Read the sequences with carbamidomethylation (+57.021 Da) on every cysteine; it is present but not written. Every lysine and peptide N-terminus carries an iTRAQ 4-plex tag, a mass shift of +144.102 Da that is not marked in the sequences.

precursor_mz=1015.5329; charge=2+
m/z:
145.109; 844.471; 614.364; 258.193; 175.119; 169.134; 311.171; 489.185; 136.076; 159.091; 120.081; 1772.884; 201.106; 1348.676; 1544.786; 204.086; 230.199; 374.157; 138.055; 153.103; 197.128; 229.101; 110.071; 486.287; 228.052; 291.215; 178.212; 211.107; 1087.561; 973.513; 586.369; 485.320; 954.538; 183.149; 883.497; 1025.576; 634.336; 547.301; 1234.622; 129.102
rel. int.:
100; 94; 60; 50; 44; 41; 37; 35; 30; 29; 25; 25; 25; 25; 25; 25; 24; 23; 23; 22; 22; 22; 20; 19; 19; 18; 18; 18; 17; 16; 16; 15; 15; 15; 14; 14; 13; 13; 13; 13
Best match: IPMPVNFNEPLSMLQR [very strong]
Modifications: only the fixed ones; Elemental formula: C88[13C]3H148N23[15N]O24S2; Intensity explained: 50%; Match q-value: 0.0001; Measured neutral mass: 2029.051 Da; Order not fixed by the main ion series: P2-M3, P4-V5, P10-L11, M13-Q15
Ion assignments: 120.081 (immonium F); 145.109 (intact tag); 175.119 (y1); 230.199 (a1); 258.193 (b1); 311.171 (int(PVN)); 486.287 (b3); 547.301 (y4); 634.336 (y5); 844.471 (y7); 973.513 (y8); 1087.561 (y9); 1234.622 (y10); 1348.676 (y11); 1544.786 (y13); 1772.884 (y15)

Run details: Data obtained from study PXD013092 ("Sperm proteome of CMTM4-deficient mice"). This one is from Mus musculus. Conditions of this sample: material: sperm; itraq mix: Cmtm4 knockout and wild type. Digestion was done with trypsin. Instrument used: Q Exactive.